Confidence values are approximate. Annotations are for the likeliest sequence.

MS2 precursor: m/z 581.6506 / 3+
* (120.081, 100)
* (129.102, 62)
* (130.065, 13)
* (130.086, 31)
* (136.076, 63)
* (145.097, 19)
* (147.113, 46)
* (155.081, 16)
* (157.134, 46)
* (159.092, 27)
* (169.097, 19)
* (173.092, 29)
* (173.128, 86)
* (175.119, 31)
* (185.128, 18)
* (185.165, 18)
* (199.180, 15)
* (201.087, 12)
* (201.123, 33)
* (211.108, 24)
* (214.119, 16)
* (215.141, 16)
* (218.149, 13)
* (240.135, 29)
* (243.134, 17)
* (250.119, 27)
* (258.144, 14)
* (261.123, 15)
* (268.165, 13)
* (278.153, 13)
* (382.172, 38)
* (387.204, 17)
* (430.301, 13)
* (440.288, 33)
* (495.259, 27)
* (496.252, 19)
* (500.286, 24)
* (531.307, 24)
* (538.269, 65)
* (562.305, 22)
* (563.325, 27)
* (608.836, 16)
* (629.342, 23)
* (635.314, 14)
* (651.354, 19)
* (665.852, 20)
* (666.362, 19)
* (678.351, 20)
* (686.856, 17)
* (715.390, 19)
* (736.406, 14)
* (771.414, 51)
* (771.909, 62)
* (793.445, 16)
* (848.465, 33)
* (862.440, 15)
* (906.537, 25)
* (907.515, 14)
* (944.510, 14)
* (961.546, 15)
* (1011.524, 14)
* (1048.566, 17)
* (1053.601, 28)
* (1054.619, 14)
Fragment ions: y1 = 147.11 | y6 = 793.45 | y7 = 906.54 | y8 = 1053.60 | y9(2+) = 608.84 | y10(2+) = 665.85 | y11(2+) = 715.39 | b2 = 201.09 | y1-H2O = 129.10 | y1-NH3 = 130.09 | a2 = 173.09 | internal NYFL = 538.27 | immonium F = 120.08 | immonium Y = 136.08
Rank 1: EAIVNYFLEKEFIK
How sure: 0.99
Runners-up: none close
Precursor error: +0.5 ppm
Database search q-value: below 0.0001
Precursor neutral mass: 1741.930 Da
Order taken from the database: E1-A2, E9-I13

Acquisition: The analysed material came from Maribacter sp. MAR_2009_72. Sample conditions: strain: MAR_2009_72 (DSM 29384); material: cells; medium: HaHa_100V with 0.3 g/L casamino acids; treatment: galactose; dose: 2 g/L; time: harvest at OD600 0.25. For digestion, trypsin was used. Spectra were recorded on Q Exactive HF using HCD fragmentation.